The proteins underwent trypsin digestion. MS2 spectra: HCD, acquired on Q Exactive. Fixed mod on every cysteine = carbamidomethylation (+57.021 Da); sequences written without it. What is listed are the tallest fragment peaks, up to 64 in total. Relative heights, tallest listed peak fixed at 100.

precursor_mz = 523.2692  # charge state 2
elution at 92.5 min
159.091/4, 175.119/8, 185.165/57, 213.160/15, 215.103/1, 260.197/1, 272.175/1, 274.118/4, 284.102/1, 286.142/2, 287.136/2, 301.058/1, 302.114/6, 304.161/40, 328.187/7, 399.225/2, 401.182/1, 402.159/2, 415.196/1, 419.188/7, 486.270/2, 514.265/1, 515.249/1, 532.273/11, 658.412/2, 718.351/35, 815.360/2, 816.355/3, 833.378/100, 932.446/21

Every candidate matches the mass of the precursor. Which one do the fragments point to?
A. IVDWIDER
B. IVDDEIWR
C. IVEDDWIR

A, that is, IVDWIDER. How many b and y ions does each candidate match? 10 for A, 6 for B and 4 for C.

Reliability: 0.99
Ion assignments:
833.378: y6
185.165: a2
304.161: y2
718.351: y5
932.446: y7
213.160: b2
532.273: y4
175.119: y1
419.188: y3
328.187: b3
302.114: DW internal
159.091: W immonium
274.118: DW-CO internal
816.355: y6-NH3
402.159: y3-NH3
287.136: y2-NH3
486.270: a4
215.103: VD internal
415.196: DWI internal
401.182: y3-H2O
514.265: b4
515.249: y4-NH3